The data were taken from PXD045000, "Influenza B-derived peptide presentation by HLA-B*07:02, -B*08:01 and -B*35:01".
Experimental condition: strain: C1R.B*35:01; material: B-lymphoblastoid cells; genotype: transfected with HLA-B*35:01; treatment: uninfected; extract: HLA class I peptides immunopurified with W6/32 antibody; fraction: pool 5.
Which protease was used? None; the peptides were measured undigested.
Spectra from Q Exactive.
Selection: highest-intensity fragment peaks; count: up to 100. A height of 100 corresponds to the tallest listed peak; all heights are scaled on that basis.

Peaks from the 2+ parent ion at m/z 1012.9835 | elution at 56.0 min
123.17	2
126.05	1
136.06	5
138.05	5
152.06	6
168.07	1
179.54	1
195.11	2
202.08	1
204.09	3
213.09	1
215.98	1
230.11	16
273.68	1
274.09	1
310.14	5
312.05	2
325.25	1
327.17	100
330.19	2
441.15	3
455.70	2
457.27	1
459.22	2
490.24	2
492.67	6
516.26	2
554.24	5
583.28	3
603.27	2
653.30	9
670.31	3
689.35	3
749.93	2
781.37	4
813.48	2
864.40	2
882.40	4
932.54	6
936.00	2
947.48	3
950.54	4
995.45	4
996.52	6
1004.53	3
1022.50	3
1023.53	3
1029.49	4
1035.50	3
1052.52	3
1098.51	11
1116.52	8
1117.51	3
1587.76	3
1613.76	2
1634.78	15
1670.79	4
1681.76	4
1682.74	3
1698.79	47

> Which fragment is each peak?
| m/z | ion |
|---|---|
| 230.11 | y2 +PN |
| 327.17 | y3 +P |
| 441.15 | b3 +(+42.01)-M(+15.99)NH |
| 554.24 | b4 +I |
| 653.30 | b5 +V |
| 781.37 | b6 +Q |
| 882.40 | b7 +T |
| 1029.49 | b8 +F |
| 1116.52 | b9 +S |
| 1698.79 | b15 |
| 213.09 | y2-NH3 |
| 310.14 | y3-NH3 |
| 490.24 | b4-CH4SO |
| 864.40 | b7-H2O |
| 1098.51 | b9-H2O |
| 1634.78 | b15-CH4SO |
| 1681.76 | b15-NH3 |
| 1670.79 | a15 |
| 195.11 | internal-PP |
| 202.08 | internal-NS |
| 583.28 | internal-PVNSGQ |

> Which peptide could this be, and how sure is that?
(+42.01)-M(+15.99)NHIVQTFSPVNSGQPPN - firm

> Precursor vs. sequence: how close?
Calculated m/z: 1012.9784; error: +5.1 ppm.

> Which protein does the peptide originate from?
Interferon-induced transmembrane protein 2 (IFITM2, Q01629), residues 1 to 18.

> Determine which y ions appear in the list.
y2 and y3.

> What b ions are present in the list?
b3, b4, b5, b6, b7, b8, b9 and b15.